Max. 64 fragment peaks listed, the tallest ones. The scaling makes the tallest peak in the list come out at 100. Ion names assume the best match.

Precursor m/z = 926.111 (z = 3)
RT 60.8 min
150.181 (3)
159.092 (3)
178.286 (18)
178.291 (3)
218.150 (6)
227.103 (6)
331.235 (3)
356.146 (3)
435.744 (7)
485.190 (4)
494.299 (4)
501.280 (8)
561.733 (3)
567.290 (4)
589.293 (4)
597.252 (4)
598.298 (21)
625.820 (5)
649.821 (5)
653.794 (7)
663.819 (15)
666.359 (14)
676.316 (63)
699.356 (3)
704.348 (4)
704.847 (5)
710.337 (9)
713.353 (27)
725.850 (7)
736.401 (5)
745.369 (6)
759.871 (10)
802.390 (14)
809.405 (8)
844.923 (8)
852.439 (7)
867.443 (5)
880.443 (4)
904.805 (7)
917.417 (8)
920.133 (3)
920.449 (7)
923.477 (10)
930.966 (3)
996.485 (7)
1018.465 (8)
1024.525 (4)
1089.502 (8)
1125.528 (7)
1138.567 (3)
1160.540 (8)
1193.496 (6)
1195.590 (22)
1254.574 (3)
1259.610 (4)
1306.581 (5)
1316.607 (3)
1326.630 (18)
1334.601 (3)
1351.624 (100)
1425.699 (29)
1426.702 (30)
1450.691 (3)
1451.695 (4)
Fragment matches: 159.092 -> imm W | 218.150 -> y2 | 227.103 -> internal-PE | 331.235 -> y3 | 356.146 -> internal-PEE | 485.190 -> internal-PEEE | 494.299 -> y4 | 567.290 -> b5 | 589.293 -> b12-H2O²⁺ | 598.298 -> b12²⁺ | 663.819 -> b13²⁺ | 666.359 -> b6 | 676.316 -> y11²⁺ | 704.348 -> b14-H2O²⁺ | 704.847 -> b14-H2O²⁺ isotope | 713.353 -> b14²⁺ | 725.850 -> y12²⁺ | 736.401 -> y6 | 852.439 -> b7 | 867.443 -> y7 | 923.477 -> b8 | 996.485 -> y8 | 1024.525 -> b9 | 1125.528 -> y9 | 1138.567 -> b11 | 1195.590 -> b12 | 1254.574 -> y10 | 1326.630 -> b13 | 1334.601 -> y11-NH3 | 1351.624 -> y11 | 1425.699 -> b14 | 1426.702 -> b14 isotope | 1450.691 -> y12 | 1451.695 -> y12 isotope
First choice: NTTHLVWATGGGMVPEEEMNQYLAK
Est. probability: 0.99
Formula: C121H186N32O39S2 | Matched intensity: 70% | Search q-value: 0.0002 | Protein's organism: Escherichia coli | Observed mass: 2775.311 Da | Order not fixed by the main ion series: N1-L5, N20-Q21, A24-K25

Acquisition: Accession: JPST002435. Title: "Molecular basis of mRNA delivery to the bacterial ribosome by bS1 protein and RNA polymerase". The sample derives from Escherichia coli. Protein cleavage by trypsin. Note that the data were acquired on Orbitrap Fusion Lumos with HCD fragmentation.